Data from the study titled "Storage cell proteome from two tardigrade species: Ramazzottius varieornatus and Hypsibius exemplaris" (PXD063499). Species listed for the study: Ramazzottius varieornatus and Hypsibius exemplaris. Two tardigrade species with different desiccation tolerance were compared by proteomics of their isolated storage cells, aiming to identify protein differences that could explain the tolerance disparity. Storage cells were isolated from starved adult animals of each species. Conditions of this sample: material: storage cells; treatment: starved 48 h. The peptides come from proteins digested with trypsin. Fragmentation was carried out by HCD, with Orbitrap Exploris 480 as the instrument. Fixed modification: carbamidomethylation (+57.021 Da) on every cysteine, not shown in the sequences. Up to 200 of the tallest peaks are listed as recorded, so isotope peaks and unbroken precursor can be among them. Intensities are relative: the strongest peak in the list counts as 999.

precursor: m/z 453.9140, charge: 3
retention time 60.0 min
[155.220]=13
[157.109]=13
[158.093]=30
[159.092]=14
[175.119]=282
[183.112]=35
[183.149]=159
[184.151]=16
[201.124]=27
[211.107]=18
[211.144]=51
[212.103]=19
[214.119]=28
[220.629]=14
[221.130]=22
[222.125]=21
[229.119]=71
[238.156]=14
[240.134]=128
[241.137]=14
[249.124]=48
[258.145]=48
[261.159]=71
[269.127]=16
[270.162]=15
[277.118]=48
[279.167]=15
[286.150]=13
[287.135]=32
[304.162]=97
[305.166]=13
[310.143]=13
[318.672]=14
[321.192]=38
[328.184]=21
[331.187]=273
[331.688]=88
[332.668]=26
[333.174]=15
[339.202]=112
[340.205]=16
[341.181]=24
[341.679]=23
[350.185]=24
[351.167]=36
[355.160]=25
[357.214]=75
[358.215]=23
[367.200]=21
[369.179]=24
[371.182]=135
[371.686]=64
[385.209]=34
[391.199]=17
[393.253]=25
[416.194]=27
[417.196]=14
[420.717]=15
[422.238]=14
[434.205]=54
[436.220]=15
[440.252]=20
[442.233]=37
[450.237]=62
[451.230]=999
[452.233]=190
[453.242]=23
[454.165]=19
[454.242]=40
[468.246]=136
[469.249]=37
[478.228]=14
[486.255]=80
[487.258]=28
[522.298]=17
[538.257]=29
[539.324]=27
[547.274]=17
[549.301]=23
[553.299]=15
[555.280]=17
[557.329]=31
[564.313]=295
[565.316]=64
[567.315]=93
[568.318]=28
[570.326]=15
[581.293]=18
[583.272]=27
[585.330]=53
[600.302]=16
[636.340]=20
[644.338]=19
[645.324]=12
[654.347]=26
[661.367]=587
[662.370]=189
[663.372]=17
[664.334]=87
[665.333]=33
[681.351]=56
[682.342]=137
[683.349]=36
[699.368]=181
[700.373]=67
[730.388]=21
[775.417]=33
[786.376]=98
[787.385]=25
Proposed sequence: EKVEVNPLFER
P(correct): 99%
Mods: none
Elemental formula: C61H98N16O19
Calculated monoisotopic mass: 1358.7194 Da
Explained intensity: 78%
Protein: 60S ribosomal protein L7a (RvY_14449-1, A0A1D1VT25)
Taxon: Ramazzottius varieornatus
Observed mass: 1358.720 Da
Order not shown by the fragments: E1-K2
Assignments:
| m/z | ion |
|---|---|
| 175.119 | y_1+ +R |
| 304.162 | y_2+ +E |
| 451.230 | y_3+ +F |
| 564.313 | y_4+ +L |
| 661.367 | y_5+ +P |
| 331.187 | y_5++ |
| 775.417 | y_6+ +N |
| 258.145 | b_2+ +EK |
| 357.214 | b_3+ +V |
| 486.255 | b_4+ +E |
| 585.330 | b_5+ +V |
| 699.368 | b_6+ +N |
| 350.185 | b_6++ |
| 157.109 | y_1-H2O+ |
| 158.093 | y_1-NH3+ |
| 286.150 | y_2-H2O+ |
| 287.135 | y_2-NH3+ |
| 434.205 | y_3-NH3+ |
| 644.338 | y_5-NH3+ |
| 240.134 | b_2-H2O+ |
| 339.202 | b_3-H2O+ |
| 468.246 | b_4-H2O+ |
| 567.315 | b_5-H2O+ |
| 681.351 | b_6-H2O+ |
| 682.342 | b_6-NH3+ |
| 341.181 | b_6-H2O++ |
| 557.329 | a_5+ |
| 183.149 | internal PL-CO |
| 201.124 | internal VE-CO |
| 211.107 | internal VE-H2O |
| 211.144 | internal PL |
| 212.103 | internal NP |
| 214.119 | internal VN |
| 229.119 | internal VE |
| 249.124 | internal FE-CO |
| 261.159 | internal LF |
| 277.118 | internal FE |
| 328.184 | internal VEV |
| 358.215 | internal PLF |
| 442.233 | internal VEVN |
| 487.258 | internal PLFE |
| 184.151 | internal PL-CO isotope |
| 241.137 | b_2-H2O+ isotope |
| 305.166 | y_2+ isotope |
| 331.688 | y_5++ isotope |
| 340.205 | b_3-H2O+ isotope |
| 452.233 | y_3+ isotope |
| 469.249 | b_4-H2O+ isotope |
| 565.316 | y_4+ isotope |
| 568.318 | b_5-H2O+ isotope |
| 662.370 | y_5+ isotope |
| 663.372 | y_5+ 2nd isotope |
| 683.349 | b_6-NH3+ isotope |
| 700.373 | b_6+ isotope |